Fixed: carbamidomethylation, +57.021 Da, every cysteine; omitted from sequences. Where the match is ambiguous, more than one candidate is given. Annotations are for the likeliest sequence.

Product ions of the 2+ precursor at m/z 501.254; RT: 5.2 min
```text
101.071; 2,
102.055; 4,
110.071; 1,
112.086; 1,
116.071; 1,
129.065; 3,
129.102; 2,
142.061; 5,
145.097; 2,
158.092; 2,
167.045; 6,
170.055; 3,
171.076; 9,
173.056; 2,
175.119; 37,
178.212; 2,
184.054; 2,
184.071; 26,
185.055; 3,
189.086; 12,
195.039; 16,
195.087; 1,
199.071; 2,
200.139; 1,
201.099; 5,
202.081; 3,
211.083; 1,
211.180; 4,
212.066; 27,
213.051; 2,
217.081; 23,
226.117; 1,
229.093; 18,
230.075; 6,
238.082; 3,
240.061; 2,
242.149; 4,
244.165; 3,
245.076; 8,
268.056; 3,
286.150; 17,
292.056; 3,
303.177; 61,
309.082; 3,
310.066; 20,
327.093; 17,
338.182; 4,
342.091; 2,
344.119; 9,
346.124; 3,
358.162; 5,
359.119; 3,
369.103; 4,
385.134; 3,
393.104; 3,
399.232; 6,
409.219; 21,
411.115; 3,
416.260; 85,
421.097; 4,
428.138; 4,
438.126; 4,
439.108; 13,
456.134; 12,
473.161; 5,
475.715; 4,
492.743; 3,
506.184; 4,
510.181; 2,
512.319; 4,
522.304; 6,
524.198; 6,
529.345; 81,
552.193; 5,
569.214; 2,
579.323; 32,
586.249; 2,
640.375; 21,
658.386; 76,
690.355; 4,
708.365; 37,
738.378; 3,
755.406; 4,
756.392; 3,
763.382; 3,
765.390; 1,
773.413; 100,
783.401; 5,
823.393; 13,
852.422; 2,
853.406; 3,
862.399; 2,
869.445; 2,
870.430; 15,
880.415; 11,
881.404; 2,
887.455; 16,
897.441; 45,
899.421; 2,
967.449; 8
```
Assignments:
y1 +R	175.12
y2 +Q	303.18
y3 +I	416.26
y4 +L	529.35
y5 +E	658.39
y6 +D	773.41
y7 +N	887.46
b2 +NN	229.09
b3 +D	344.12
b4 +E	473.16
b5 +L	586.25
y1-NH3	158.09
y2-NH3	286.15
y3-NH3	399.23
y4-NH3	512.32
y5-H2O	640.38
y6-H2O	755.41
y6-NH3	756.39
y7-H2O	869.45
y7-NH3	870.43
b2-H2O	211.08
b2-NH3	212.07
b3-NH3	327.09
b4-NH3	456.13
b5-NH3	569.21
a2	201.10
prec-NH3++	492.74
ND-CO internal	202.08
DE-CO internal	217.08
ND internal	230.08
IQ internal	242.15
DE internal	245.08
DEL internal	358.16
NDE internal	359.12
imm. Q	101.07
imm. E	102.06
imm. R-NH3	112.09
Match: NNDELIQR, 99%
Mods: none
Calculated monoisotopic mass: 1000.4938 Da
Matched intensity: 63%
Residues whose order the peaks leave open: none

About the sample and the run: The protease here was trypsin. Measured on Orbitrap Fusion Lumos.